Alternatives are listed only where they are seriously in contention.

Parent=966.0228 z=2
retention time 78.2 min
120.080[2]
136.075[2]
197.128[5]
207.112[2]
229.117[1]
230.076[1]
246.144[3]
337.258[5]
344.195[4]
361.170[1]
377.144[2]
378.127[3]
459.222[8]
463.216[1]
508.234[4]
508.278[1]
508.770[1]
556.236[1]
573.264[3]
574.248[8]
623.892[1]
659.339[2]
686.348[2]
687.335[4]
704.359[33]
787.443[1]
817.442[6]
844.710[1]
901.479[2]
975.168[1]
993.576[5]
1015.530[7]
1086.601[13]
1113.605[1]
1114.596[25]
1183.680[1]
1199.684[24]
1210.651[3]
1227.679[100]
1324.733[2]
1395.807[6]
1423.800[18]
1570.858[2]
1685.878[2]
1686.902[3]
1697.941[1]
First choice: AYPRISVNNVLPVFDNL (99%)
Mods: none
Molecular formula: C89H139N23O25
Calculated monoisotopic mass: 1930.0312 Da
Precursor error: -0.1 ppm
Bond coverage: 9 of 16
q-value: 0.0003
Order not shown by the fragments: A1-V7, N16-L17
Fragment ions:
- 120.080: Imm-F
- 136.075: Imm-Y
- 197.128: internal PV
- 207.112: a2
- 229.117: y2-NH3
- 230.076: internal DN
- 246.144: y2
- 344.195: internal PVF
- 361.170: y3
- 377.144: internal FDN
- 459.222: internal PVFD
- 508.234: y4
- 573.264: internal PVFDN
- 686.348: y6-H2O
- 687.335: y6-NH3
- 704.359: y6
- 787.443: b7
- 817.442: y7
- 901.479: b8
- 1015.530: b9
- 1086.601: a10
- 1114.596: b10
- 1199.684: a11
- 1210.651: b11-NH3
- 1227.679: b11
- 1324.733: b12
- 1395.807: a13
- 1423.800: b13
- 1570.858: b14

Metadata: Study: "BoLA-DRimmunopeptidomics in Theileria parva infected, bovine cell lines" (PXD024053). Sample source (organism): Bos taurus. Cell lysis, BoLA-I depletion then BoLA-DR immunoaffinity capture (ILA-21), acid elution, RP-HPLC fractionation with odd/even pooling; nanoLC-MS/MS on PepMap C18, HCD top20 on Orbitrap Fusion Lumos or Q Exactive HF-X. Which protease was used? None; the peptides were measured undigested.